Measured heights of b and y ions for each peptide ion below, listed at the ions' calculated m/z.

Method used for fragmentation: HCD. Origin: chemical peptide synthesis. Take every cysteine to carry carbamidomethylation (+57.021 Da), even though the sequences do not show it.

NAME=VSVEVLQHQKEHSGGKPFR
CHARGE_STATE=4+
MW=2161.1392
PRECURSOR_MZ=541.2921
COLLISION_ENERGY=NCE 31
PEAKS
• 175.119: 61 y(1)+
• 187.108: 198 b(2)+
• 286.176: 13 b(3)+
• 374.709: 18 y(7)++
• 415.219: 63 b(4)+
• 419.240: 41 y(3)+
• 443.238: 26 y(8)++
• 469.913: 28 y(12)+++
• 512.599: 21 y(13)+++
• 514.287: 23 b(5)+
• 550.294: 109 y(14)+++
• 571.807: 32 y(10)++
• 583.317: 276 y(15)+++
• 626.331: 525 y(16)+++
• 635.836: 36 y(11)++
• 659.354: 772 y(17)+++
• 661.378: 51 y(6)+
• 688.364: 999 y(18)+++
• 704.366: 100 y(12)++
• 748.410: 66 y(7)+
• 768.395: 47 y(13)++
• 824.937: 90 y(14)++
• 874.471: 38 y(15)++
• 938.992: 57 y(16)++

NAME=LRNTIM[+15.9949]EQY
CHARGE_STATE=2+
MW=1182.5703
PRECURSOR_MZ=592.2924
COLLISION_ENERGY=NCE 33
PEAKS
• 182.081: 568 y(1)+
• 270.192: 81 b(2)+
• 299.687: 73 b(5)++
• 310.140: 92 y(2)+
• 373.205: 244 b(6)++
• 384.235: 54 b(3)+
• 437.726: 106 b(7)++
• 439.182: 13 y(3)+
• 485.283: 294 b(4)+
• 501.755: 35 b(8)++
• 586.218: 33 y(4)+
• 598.367: 999 b(5)+
• 745.403: 691 b(6)+
• 874.445: 425 b(7)+
• 1002.504: 244 b(8)+
• 1070.494: 8 y(8)+

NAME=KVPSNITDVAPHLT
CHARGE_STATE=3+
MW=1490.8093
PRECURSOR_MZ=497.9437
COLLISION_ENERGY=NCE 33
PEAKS
• 120.066: 74 y(1)+
• 228.171: 183 b(2)+
• 233.150: 29 y(2)+
• 234.134: 15 y(4)++
• 263.653: 14 b(5)++
• 269.653: 36 y(5)++
• 319.187: 17 y(6)++
• 320.195: 33 b(6)++
• 325.223: 21 b(3)+
• 370.208: 328 y(3)+
• 370.719: 94 b(7)++
• 428.232: 23 b(8)++
• 467.261: 999 y(4)+
• 477.766: 13 b(9)++
• 526.298: 645 b(5)+
• 538.298: 386 y(5)+
• 637.367: 215 y(6)+
• 639.382: 279 b(6)+
• 682.364: 8 y(13)++
• 740.430: 24 b(7)+
• 752.394: 319 y(7)+
• 853.441: 203 y(8)+
• 855.457: 210 b(8)+
• 954.525: 25 b(9)+

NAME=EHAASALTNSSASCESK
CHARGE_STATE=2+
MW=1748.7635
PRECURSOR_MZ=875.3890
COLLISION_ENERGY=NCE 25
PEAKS
• 234.145: 244 y(2)+
• 267.109: 999 b(2)+
• 338.146: 720 b(3)+
• 409.183: 479 b(4)+
• 496.215: 313 b(5)+
• 523.218: 182 y(4)+
• 567.252: 485 b(6)+
• 610.250: 205 y(5)+
• 680.336: 515 b(7)+
• 768.319: 154 y(7)+
• 781.384: 213 b(8)+
• 810.868: 261 y(16)++
• 855.351: 277 y(8)+
• 969.394: 376 y(9)+
• 1069.491: 90 b(11)+
• 1070.442: 964 y(10)+
• 1140.528: 92 b(12)+
• 1183.526: 502 y(11)+
• 1254.563: 517 y(12)+
• 1341.595: 705 y(13)+
• 1412.632: 486 y(14)+
• 1483.669: 700 y(15)+

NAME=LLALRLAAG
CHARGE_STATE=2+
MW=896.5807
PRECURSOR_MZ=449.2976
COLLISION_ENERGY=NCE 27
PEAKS
• 147.076: 45 y(2)+
• 218.114: 5 y(3)+
• 227.175: 209 b(2)+
• 284.202: 2 b(5)++
• 298.213: 32 b(3)+
• 331.198: 4 y(4)+
• 336.214: 6 y(7)++
• 340.745: 7 b(6)++
• 376.263: 11 b(7)++
• 392.756: 16 y(8)++
• 411.782: 4 b(8)++
• 487.299: 39 y(5)+
• 567.398: 20 b(5)+
• 600.383: 117 y(6)+
• 671.420: 999 y(7)+
• 680.482: 18 b(6)+
• 751.519: 76 b(7)+
• 784.504: 171 y(8)+
• 822.556: 8 b(8)+

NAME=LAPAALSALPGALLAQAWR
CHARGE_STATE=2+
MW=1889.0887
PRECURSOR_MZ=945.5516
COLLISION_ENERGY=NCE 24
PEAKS
• 175.119: 85 y(1)+
• 185.128: 24 b(2)+
• 282.181: 38 b(3)+
• 353.218: 102 b(4)+
• 361.198: 34 y(2)+
• 424.255: 94 b(5)+
• 432.235: 32 y(3)+
• 493.283: 53 y(9)++
• 537.340: 113 b(6)+
• 560.294: 37 y(4)+
• 624.372: 147 b(7)+
• 631.331: 57 y(5)+
• 677.385: 71 y(13)++
• 695.409: 176 b(8)+
• 808.493: 383 b(9)+
• 853.491: 449 y(17)++
• 1082.611: 999 y(10)+
• 1195.695: 203 y(11)+
• 1266.732: 101 y(12)+
• 1353.764: 128 y(13)+

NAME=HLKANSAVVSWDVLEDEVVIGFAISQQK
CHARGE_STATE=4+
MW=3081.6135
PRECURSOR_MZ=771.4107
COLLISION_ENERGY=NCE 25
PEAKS
• 147.113: 115 y(1)+
• 275.171: 64 y(2)+
• 403.230: 175 y(3)+
• 411.229: 136 y(7)++
• 411.235: 136 b(8)++
• 460.769: 140 b(9)++
• 490.262: 403 y(4)+
• 496.282: 72 y(9)++
• 504.285: 101 b(10)++
• 507.612: 125 b(14)+++
• 550.626: 69 b(15)+++
• 597.325: 49 b(11)++
• 603.346: 257 y(5)+
• 631.983: 59 b(17)+++
• 654.838: 280 b(12)++
• 665.006: 148 b(18)+++
• 674.383: 224 y(6)+
• 698.029: 72 b(19)+++
• 704.373: 444 b(13)++
• 722.394: 86 b(7)+
• 760.915: 117 b(14)++
• 821.452: 377 y(7)+
• 821.463: 377 b(8)+
• 825.436: 220 b(15)++
• 827.432: 41 b(23)+++
• 838.449: 76 y(15)++
• 878.473: 999 y(8)+
• 882.949: 240 b(16)++
• 945.496: 56 y(17)++
• 947.471: 631 b(17)++
• 979.510: 104 b(27)+++
• 991.557: 387 y(9)+
• 997.005: 453 b(18)++
• 1007.563: 65 b(10)+
• 1046.539: 335 b(19)++
• 1090.625: 243 y(10)+
• 1131.586: 56 y(20)++
• 1131.592: 56 b(21)++

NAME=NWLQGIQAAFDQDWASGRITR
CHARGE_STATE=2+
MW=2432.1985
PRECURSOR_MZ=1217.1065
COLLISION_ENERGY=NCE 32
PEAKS
• 175.119: 220 y(1)+
• 276.167: 52 y(2)+
• 301.130: 348 b(2)+
• 389.251: 88 y(3)+
• 414.214: 245 b(3)+
• 542.272: 54 b(4)+
• 595.307: 167 y(10)++
• 599.294: 94 b(5)+
• 712.378: 188 b(6)+
• 840.436: 70 b(7)+
• 911.473: 95 b(8)+
• 946.522: 999 y(8)+
• 1010.503: 85 y(18)++
• 1061.549: 62 y(9)+
• 1067.045: 71 y(19)++
• 1189.607: 735 y(10)+
• 1487.691: 113 b(13)+

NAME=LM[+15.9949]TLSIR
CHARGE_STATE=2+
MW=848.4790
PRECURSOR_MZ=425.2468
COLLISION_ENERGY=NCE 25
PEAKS
• 175.119: 36 y(1)+
• 261.127: 149 b(2)+
• 288.203: 16 y(2)+
• 362.174: 52 b(3)+
• 368.705: 85 y(6)++
• 375.235: 115 y(3)+
• 475.258: 3 b(4)+
• 488.319: 135 y(4)+
• 589.367: 999 y(5)+
• 736.402: 181 y(6)+